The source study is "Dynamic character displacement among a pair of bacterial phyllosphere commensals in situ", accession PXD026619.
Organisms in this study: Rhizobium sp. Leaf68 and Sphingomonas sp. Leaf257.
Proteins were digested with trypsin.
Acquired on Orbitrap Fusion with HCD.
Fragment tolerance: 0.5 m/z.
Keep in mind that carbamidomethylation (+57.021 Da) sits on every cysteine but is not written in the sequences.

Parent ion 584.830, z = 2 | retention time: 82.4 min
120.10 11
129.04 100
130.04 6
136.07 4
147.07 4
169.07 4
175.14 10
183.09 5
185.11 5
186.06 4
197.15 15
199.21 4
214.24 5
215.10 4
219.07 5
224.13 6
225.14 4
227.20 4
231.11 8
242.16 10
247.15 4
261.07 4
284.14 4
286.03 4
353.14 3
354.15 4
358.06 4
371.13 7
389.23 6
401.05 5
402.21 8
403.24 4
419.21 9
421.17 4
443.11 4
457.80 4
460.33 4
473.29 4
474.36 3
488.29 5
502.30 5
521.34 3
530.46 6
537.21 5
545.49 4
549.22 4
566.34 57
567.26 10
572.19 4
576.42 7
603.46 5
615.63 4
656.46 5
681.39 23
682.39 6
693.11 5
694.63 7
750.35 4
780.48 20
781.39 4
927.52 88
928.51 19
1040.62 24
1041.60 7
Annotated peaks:
mz,ion
175.14,y1 +R
419.21,y3 +PF
566.34,y4 +F
681.39,y5 +D
780.48,y6 +V
927.52,y7 +F
1040.62,y8 +I
242.16,b2 +KI
389.23,b3 +F
488.29,b4 +V
603.46,b5 +D
750.35,b6 +F
402.21,y3-NH3
224.13,b2-H2O
214.24,a2
460.33,a4
120.10,imm(F)
567.26,y4 13C
682.39,y5 13C
781.39,y6 13C
928.51,y7 13C
1041.60,y8 13C
Rank 1: KIFVDFPFR
Est. probability: 99%
Modifications: none; Intensity explained: 54%; Cleavages seen: 7 of 8; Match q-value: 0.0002; From protein: N-acetyltransferase (N4G62_08135, A0ABU5LQ03); Protein positions: 15-23; Order not fixed by the main ion series: P7-F8